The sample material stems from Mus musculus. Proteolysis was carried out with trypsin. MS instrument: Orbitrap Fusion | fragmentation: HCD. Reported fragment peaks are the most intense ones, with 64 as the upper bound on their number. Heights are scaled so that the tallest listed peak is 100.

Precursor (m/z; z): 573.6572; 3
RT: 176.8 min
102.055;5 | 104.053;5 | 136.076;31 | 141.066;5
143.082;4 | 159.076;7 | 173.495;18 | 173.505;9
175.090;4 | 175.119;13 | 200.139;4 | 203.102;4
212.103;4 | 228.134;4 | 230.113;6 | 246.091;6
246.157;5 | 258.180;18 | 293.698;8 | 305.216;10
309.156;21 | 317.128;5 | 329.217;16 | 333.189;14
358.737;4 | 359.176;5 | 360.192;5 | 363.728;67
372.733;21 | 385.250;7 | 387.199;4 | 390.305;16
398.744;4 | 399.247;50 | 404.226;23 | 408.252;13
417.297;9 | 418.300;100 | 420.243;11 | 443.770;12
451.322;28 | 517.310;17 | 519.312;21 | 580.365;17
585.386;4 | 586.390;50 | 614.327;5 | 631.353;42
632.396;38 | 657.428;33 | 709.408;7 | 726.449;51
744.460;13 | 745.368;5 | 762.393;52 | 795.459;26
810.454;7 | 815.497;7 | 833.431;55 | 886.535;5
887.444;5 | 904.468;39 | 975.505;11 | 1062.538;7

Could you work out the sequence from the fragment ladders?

From precursor m/z 573.6572 and charge 3+, the neutral mass comes to 1717.950 Da.

y ladder, read from the C-terminal end, beginning with water plus a proton (19.018):
y1 175.119: +156.101 = R
y2 246.157: +71.038 = A
y3 333.189: +87.032 = S
y4 404.226: +71.037 = A
y5 517.310: +113.084 = L/I
y6 631.353: +114.043 = N
y7 762.393: +131.040 = M
y8 833.431: +71.038 = A
y9 904.468: +71.037 = A
y10 975.505: +71.037 = A
y11 1062.538: +87.033 = S
The whole peptide (MH+) lies 656.42 above the last y ion, matching an unassigned stretch

b-ion series, N-terminus onward, starting at 1.007 (a proton):
b1 418.300: +417.293 = L/I with the terminal +304.21
b3 586.390: +168.090 = tentatively A + P, order unknown
b4 657.428: +71.038 = A
b5 744.460: +87.032 = S
b6 815.497: +71.037 = A
b7 886.535: +71.038 = A

Combined: [TMTpro]-L{168.090}ASAAAMNLASAR. These steps give only the mass of each gap. Read L as L or I.

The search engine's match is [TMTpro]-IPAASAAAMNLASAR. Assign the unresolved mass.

PA weighs 168.090, for the gap of 168.090.
The peptide's calculated mass is 1717.947 Da.

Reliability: 0.99
Peak assignments: 104.053 is imm(M), 141.066 is int(AS-H2O), 143.082 is int(AA), 159.076 is int(AS), 175.119 is y(1), 200.139 is int(NL-CO), 212.103 is int(AAS-H2O), 228.134 is int(NL), 230.113 is int(AAS), 246.091 is int(MN), 246.157 is y(2), 305.216 is tag ion, 317.128 is int(AMN), 333.189 is y(3), 359.176 is int(MNL), 387.199 is y(4)-NH3, 390.305 is a(1), 404.226 is y(4), 418.300 is b(1), 517.310 is y(5), 586.390 is b(3), 614.327 is y(6)-NH3, 631.353 is y(6), 657.428 is b(4), 726.449 is b(5)-H2O, 744.460 is b(5), 745.368 is y(7)-NH3, 762.393 is y(7), 815.497 is b(6), 833.431 is y(8), 886.535 is b(7), 887.444 is y(9)-NH3, 904.468 is y(9), 975.505 is y(10), 1062.538 is y(11)